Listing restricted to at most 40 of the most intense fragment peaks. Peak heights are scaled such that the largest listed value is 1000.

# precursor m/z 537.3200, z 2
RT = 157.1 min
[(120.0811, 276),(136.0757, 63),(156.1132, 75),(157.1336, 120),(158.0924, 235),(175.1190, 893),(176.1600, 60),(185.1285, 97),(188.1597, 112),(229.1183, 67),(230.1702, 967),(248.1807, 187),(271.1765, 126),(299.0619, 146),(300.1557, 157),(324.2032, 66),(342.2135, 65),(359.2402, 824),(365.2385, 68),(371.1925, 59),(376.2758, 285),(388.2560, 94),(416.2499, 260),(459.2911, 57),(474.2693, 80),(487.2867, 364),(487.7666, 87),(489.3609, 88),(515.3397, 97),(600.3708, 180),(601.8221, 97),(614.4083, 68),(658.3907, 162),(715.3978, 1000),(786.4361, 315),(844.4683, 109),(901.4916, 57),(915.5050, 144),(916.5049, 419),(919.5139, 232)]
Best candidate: [TMT6plex]-WALDALR (almost certain, 99%)
Molecular formula: C47[13C]4H81N12[15N]O12
Calculated mass: 1072.6232 Da
Bond coverage: 6 of 6
Protein match: Rho guanine nucleotide exchange factor 12 (ARHGEF12, Q9NZN5)
Protein's organism: Homo sapiens
Stretches of unproven order: none
Assigned peaks:
- 157.1336: int(AL-28)
- 158.0924: y1-17
- 175.1190: y1
- 185.1285: int(AL)
- 229.1183: int(LD)
- 230.1702: intact tag
- 271.1765: y2-17
- 300.1557: int(ALD)
- 342.2135: y3-17
- 359.2402: y3
- 371.1925: int(ALDA)
- 388.2560: a1
- 416.2499: b1
- 459.2911: a2
- 474.2693: y4
- 487.2867: b2
- 600.3708: b3
- 658.3907: y6
- 715.3978: b4
- 786.4361: b5

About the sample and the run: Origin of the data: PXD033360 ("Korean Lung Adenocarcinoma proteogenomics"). organism=Homo sapiens. Enzyme used for proteolysis: trypsin. Precursors were fragmented using HCD; instrument: Q Exactive.